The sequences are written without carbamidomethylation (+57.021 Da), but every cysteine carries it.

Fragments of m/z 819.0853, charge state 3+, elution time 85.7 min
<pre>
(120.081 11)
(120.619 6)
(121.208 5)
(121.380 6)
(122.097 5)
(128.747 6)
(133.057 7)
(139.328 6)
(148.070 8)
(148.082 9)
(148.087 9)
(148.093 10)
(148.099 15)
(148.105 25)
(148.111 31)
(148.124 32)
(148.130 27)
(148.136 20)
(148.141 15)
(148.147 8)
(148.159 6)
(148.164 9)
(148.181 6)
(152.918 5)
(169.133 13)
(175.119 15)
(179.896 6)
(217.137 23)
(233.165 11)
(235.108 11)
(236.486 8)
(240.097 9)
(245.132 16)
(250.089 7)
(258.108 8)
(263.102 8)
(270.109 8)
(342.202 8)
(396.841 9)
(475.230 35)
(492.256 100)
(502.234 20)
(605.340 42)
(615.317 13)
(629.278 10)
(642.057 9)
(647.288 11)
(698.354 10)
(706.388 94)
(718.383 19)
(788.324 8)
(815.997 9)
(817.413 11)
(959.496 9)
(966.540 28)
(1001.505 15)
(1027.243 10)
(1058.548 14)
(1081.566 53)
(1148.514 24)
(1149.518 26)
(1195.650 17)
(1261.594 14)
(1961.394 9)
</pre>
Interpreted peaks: 120.081 [imm F], 175.119 [y1], 217.137 [a2], 235.108 [internal-DF-CO], 240.097 [internal-EQ-H2O], 245.132 [b2], 258.108 [internal-EQ], 263.102 [internal-DF], 342.202 [internal-LID], 475.230 [y4-NH3], 492.256 [y4], 502.234 [b4], 605.340 [y5], 615.317 [b5], 698.354 [b6-H2O], 706.388 [y6], 817.413 [b7], 966.540 [y8], 1081.566 [y9], 1148.514 [b10], 1149.518 [b10 isotope], 1261.594 [b11]
Peptide: LMEQITTSDELIDFLTLPGYR
Match probability: 0.99
Calculated mass: 2454.2352 Da
Mass error: -0.5 ppm
Share of listed intensity explained: 55%
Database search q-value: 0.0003
Protein: Malate synthase A (aceB, P08997)
Position in protein: 510-530
Precursor neutral mass: 2454.234 Da

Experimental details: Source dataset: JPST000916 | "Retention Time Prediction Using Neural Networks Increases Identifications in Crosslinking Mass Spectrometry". Species of origin: Escherichia coli. Experimental condition: material: Fanconi anaemia monoubiquitin ligase complex; extract: SCX fractionation; fraction: SCX 25 to 28. The peptides come from proteins digested with trypsin. The spectra were recorded on Q Exactive.